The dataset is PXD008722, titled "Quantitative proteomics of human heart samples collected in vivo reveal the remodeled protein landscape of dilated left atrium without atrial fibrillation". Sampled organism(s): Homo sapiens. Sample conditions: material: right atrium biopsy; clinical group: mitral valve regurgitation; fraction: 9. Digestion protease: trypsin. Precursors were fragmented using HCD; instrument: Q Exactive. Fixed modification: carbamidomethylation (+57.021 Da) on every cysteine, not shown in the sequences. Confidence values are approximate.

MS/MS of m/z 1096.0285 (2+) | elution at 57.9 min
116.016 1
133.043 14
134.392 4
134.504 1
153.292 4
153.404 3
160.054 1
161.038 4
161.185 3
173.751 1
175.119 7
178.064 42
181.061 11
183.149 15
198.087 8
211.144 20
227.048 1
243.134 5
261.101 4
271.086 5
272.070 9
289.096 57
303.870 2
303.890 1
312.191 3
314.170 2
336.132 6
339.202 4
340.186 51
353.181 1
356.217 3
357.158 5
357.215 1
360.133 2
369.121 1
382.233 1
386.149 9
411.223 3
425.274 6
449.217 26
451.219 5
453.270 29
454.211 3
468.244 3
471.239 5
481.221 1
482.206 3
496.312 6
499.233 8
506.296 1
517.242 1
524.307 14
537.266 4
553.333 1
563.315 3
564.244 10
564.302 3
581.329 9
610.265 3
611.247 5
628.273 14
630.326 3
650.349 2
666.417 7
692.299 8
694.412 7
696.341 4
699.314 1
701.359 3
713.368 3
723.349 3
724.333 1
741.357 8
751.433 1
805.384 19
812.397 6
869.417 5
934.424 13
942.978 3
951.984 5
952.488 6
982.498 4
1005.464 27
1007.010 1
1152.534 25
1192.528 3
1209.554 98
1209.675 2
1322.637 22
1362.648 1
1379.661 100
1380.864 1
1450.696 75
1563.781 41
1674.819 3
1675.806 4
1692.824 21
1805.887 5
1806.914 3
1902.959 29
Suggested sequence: CQPLELAGLGFAELQ(deam)DLCR
Conf.: 0.45
Neutral mass: 2190.042 Da
Explained peaks: 175.12 (y1 +R), 692.30 (y5), 805.38 (y6 +L), 934.42 (y7 +E), 1005.46 (y8 +A), 1152.53 (y9 +F), 1209.55 (y10 +G), 1322.64 (y11 +L), 1379.66 (y12 +G), 1450.70 (y13 +A), 1563.78 (y14 +L), 1692.82 (y15 +E), 1902.96 (y17 +PL), 951.98 (y17(2+)), 289.10 (b2 +CQ), 386.15 (b3 +P), 499.23 (b4 +L), 628.27 (b5 +E), 741.36 (b6 +L), 812.40 (b7 +A), 869.42 (b8 +G), 982.50 (b9 +L), 1192.53 (y10-NH3), 1674.82 (y15-H2O), 1675.81 (y15-NH3), 942.98 (y17-H2O(2+)), 1007.01 (y18-H2O(2+)), 271.09 (b2-H2O), 272.07 (b2-NH3), 369.12 (b3-NH3), 481.22 (b4-H2O), 482.21 (b4-NH3), 610.27 (b5-H2O), 611.25 (b5-NH3), 723.35 (b6-H2O), 724.33 (b6-NH3), 133.04 (a1), 261.10 (a2), 471.24 (a4), 713.37 (a6), 183.15 (PL-CO internal), 211.14 (PL internal), 243.13 (LE internal), 314.17 (ELA internal), 339.20 (QPL internal), 340.19 (PLE internal), 356.22 (LEL internal), 453.27 (PLEL internal), 468.24 (QPLE internal), 524.31 (PLELA internal), 581.33 (PLELAG internal), 952.49 (y17(2+) 13C)